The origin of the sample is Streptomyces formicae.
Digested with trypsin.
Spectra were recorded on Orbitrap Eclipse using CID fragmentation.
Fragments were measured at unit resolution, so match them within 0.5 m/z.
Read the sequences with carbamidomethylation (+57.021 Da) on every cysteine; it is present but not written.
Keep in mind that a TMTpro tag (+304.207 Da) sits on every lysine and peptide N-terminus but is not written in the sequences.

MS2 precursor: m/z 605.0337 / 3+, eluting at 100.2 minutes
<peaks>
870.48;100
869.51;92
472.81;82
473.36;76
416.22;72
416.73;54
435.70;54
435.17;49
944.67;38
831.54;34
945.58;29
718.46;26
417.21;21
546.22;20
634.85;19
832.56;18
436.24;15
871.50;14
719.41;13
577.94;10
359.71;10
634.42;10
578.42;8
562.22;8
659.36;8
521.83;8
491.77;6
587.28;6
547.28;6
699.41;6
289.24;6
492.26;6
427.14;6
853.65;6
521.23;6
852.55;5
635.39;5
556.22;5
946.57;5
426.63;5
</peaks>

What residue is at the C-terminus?
R, arginine.

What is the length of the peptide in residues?
14 amino acid residues.

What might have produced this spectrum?
  ATLGALLPLLEQNR: 99%

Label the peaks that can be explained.
mz,ion
289.24,y2
359.71,b5²⁺
417.21,y3
435.70,y7²⁺
472.81,b7²⁺
491.77,y8²⁺
521.83,b8²⁺
546.22,y4
547.28,y4 M+1
577.94,b9²⁺
634.85,b10²⁺
659.36,y5
699.41,b11²⁺
718.46,b5
831.54,b6
832.56,b6 M+1
852.55,y7-NH3
869.51,y7
944.67,b7
945.58,b7 M+1

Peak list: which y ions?
y2, y3, y4, y5, y7 and y8.

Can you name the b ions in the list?
b5, b6, b7, b8, b9, b10 and b11.

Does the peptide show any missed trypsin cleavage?
Missed cleavages: none.